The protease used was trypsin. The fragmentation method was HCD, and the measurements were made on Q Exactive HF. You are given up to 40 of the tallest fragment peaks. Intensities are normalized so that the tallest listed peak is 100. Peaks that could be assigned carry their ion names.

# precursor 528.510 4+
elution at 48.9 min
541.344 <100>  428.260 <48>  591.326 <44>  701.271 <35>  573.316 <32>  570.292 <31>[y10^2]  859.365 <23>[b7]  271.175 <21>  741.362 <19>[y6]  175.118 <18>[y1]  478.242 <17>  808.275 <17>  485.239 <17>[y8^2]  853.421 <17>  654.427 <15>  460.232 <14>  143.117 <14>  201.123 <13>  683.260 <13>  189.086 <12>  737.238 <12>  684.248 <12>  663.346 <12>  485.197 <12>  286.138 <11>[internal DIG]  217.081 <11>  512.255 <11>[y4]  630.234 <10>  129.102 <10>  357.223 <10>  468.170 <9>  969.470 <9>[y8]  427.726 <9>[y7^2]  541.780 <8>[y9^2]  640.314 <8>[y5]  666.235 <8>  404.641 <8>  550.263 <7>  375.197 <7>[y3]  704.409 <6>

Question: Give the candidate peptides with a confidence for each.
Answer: VKEEEEDIGLDITQHAER
Reliability: 99%

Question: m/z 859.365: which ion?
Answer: The ion b7 accounts for m/z 859.365: the first 7 residues (VKEEEED), charge 1+.